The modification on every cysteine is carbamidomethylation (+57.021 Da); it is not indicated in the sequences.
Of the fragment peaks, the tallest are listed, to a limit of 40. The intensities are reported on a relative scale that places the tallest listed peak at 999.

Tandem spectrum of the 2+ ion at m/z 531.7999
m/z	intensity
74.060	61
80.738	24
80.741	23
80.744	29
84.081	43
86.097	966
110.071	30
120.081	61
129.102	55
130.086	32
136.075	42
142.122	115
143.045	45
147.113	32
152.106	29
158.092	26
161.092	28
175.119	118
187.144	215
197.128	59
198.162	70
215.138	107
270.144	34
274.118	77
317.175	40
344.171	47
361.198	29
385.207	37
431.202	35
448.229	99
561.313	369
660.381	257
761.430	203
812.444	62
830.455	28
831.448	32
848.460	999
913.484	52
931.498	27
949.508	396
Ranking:
  ITSTVLSWR: confident, 99%
Molecular formula: C48H79N13O14
Calculated mass: 1061.5869 Da
Intensity explained: 83%
Bond coverage: 8 of 8
Precursor neutral mass: 1061.585 Da
Interpreted peaks:
74.060	61	T immonium
80.738	24	unassigned
80.741	23	unassigned
80.744	29	unassigned
84.081	43	unassigned
86.097	966	L/I immonium
110.071	30	unassigned
120.081	61	unassigned
129.102	55	unassigned
130.086	32	unassigned
136.075	42	unassigned
142.122	115	unassigned
143.045	45	unassigned
147.113	32	unassigned
152.106	29	unassigned
158.092	26	y1-NH3
161.092	28	unassigned
175.119	118	y1
187.144	215	a2
197.128	59	b2-H2O
198.162	70	unassigned
215.138	107	b2
270.144	34	unassigned
274.118	77	int(SW)
317.175	40	unassigned
344.171	47	y2-NH3
361.198	29	y2
385.207	37	b4-H2O
431.202	35	y3-NH3
448.229	99	y3
561.313	369	y4
660.381	257	y5
761.430	203	y6
812.444	62	unassigned
830.455	28	y7-H2O
831.448	32	unassigned
848.460	999	y7
913.484	52	unassigned
931.498	27	y8-H2O
949.508	396	y8

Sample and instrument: Taxonomy: Schistosoma mansoni. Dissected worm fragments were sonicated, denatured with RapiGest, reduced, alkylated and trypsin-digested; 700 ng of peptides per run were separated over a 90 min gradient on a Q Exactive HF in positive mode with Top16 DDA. Sample conditions: material: esophageal fragment of adult worm; time: adult, 45 days after mouse infection. The enzyme used for digestion was trypsin. Instrument used: Q Exactive HF.